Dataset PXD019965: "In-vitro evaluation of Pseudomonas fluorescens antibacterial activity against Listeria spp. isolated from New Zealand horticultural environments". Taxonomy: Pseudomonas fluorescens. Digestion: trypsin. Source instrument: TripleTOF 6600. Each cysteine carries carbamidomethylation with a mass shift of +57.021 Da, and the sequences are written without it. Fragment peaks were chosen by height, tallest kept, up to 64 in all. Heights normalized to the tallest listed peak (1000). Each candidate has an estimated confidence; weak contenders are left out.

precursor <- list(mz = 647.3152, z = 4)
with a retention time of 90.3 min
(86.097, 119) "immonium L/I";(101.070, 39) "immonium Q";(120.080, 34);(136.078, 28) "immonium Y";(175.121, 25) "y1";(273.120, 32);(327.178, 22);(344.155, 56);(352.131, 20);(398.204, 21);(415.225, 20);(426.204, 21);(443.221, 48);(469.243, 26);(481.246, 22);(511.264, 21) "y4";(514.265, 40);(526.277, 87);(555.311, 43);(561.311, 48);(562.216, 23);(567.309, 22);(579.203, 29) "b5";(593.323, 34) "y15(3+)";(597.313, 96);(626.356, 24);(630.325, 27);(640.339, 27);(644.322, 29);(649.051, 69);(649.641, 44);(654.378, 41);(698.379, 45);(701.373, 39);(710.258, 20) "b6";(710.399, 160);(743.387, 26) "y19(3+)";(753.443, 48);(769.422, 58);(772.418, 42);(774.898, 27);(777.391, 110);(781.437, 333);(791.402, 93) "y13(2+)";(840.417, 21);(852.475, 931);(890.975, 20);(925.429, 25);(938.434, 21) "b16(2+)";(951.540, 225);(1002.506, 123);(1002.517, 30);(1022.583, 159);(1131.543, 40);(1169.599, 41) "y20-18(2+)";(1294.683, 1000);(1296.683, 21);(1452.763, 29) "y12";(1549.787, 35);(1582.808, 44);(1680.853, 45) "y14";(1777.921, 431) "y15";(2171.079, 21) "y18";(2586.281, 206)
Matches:
  DDQGYMVPVETIERIEAEQHAR	99%
Modifications: none; Chemical formula: C109H172N32O39S; Monoisotopic mass: 2585.2180 Da; Matched intensity: 18%; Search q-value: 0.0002; Precursor neutral mass: 2585.232 Da; Residues whose order the peaks leave open: D1-Q3, T11-E16, A17-E18, Q19-A21
Looks chimeric with: SGQAVAALAGFFR (2+, m/z 647.84): 273.120 = b3, 344.155 = b4, 514.265 = b6, 526.277 = y4, 597.313 = y5, 698.379 = b8, 710.399 = y6, 769.422 = b9, 781.437 = y7, 852.475 = y8, 951.540 = y9, 1022.583 = y10